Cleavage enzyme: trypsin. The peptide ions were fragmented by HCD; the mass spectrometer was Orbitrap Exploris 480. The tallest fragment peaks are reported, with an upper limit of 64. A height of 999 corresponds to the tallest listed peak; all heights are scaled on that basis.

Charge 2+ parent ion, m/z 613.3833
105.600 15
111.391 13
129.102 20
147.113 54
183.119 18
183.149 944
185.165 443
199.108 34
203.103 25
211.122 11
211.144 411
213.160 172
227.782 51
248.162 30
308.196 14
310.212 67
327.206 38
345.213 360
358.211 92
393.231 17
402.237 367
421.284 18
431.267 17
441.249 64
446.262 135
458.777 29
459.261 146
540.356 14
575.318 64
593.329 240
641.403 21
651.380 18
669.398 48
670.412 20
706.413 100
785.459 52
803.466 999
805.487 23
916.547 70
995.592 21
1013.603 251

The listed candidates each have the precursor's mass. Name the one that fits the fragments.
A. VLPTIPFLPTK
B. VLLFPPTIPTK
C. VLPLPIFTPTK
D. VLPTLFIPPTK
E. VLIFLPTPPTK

Answer: C
Matched b and y ions stand at 8 for A, 5 for B, 13 for C, 8 for D and 5 for E.

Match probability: 99%
Assignments: 803.466 y(7), 183.149 internal LP-CO, 185.165 a(2), 211.144 internal LP, 402.237 y(7)^2, 345.213 y(3), 1013.603 y(9), 593.329 y(5), 213.160 b(2), 459.261 internal PIFT, 446.262 y(4), 706.413 y(6), 358.211 internal PIF, 916.547 y(8), 310.212 b(3), 575.318 y(5)-H2O, 147.113 y(1), 785.459 y(7)-H2O, 669.398 internal PLPIFT, 327.206 y(3)-H2O, 199.108 internal TP, 248.162 y(2), 458.777 y(8)^2, 995.592 y(9)-H2O, 129.102 y(1)-H2O, 421.284 internal LPLP, 393.231 y(7)-H2O^2, 308.196 internal PLP